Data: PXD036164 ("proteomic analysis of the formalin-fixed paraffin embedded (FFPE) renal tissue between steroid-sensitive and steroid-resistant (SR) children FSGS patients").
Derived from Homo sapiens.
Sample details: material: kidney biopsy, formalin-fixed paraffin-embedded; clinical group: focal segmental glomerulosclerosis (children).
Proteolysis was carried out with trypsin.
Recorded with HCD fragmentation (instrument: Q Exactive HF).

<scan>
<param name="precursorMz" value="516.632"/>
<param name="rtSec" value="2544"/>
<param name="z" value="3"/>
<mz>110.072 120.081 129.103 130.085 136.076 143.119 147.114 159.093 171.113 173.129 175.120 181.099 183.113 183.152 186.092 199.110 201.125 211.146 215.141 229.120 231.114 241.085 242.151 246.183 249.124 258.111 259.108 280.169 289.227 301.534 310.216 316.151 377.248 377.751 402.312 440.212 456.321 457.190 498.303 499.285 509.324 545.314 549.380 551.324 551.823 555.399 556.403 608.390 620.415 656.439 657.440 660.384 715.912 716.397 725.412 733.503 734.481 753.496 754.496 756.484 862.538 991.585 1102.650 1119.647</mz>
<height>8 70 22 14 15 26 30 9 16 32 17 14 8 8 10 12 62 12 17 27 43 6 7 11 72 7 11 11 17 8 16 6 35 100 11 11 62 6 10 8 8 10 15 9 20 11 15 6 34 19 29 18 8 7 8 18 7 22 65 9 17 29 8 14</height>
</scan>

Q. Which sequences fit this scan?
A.
1) VESLQEEIAFLK[+14.0157]K 0.90

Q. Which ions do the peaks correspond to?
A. 120.081: F immonium | 129.103: y(1)-H2O+ | 130.085: y(1)-NH3+ | 147.114: y(1)+ | 201.125: a(2)+ | 229.120: b(2)+ | 289.227: y(2)+ | 316.151: b(3)+ | 402.312: y(3)+ | 549.380: y(4)+ | 551.324: y(9)-H2O++ | 620.415: y(5)+ | 660.384: y(11)++ | 715.912: y(12)-H2O++ | 716.397: y(12)-NH3++ | 733.503: y(6)+ | 862.538: y(7)+ | 991.585: y(8)+ | 1119.647: y(9)+

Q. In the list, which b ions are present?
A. b2 and b3.